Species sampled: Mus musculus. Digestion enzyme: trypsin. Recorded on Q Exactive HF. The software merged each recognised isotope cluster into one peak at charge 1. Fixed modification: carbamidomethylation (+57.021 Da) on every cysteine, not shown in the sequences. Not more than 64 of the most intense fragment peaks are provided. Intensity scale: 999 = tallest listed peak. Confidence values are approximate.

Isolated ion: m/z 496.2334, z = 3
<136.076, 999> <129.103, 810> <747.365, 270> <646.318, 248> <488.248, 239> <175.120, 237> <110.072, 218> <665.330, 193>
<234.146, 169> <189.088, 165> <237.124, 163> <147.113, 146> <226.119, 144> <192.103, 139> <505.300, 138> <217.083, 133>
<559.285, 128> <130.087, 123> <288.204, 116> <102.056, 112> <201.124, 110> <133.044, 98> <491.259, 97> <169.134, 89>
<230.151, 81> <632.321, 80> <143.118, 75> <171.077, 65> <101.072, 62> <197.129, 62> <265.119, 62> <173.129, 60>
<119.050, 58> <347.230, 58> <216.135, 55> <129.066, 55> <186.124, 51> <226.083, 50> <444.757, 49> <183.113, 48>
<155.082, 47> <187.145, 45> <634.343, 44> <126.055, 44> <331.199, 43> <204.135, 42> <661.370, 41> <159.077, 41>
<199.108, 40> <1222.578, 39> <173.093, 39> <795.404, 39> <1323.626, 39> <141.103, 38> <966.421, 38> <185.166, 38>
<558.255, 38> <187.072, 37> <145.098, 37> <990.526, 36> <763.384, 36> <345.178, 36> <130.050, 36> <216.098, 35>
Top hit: YTKQDGECGTLSK, 99%
Modified residues: only the fixed ones
Elemental formula: C61H99N17O24S
Mass error: +0.9 ppm
Matched intensity: 46%
Backbone bonds with an ion: 8 of 12
Protein match: Filaggrin-2 (FLG2, Q5D862)
Residues: 18-30
Protein's organism: Homo sapiens
Precursor neutral mass: 1485.678 Da
Order not fixed by the main ion series: K3-Q4, D5-E7, G9-T10
Ions assigned: 147.113 -> y1 | 234.146 -> y2 | 347.230 -> y3 | 505.300 -> y5 | 665.330 -> y6 | 966.421 -> y9 | 1222.578 -> y11 | 1323.626 -> y12 | 265.119 -> b2 | 129.103 -> y1-H2O | 130.087 -> y1-NH3 | 216.135 -> y2-H2O | 237.124 -> a2 | 101.072 -> immonium Q | 102.056 -> immonium E | 133.044 -> immonium C(cam) | 136.076 -> immonium Y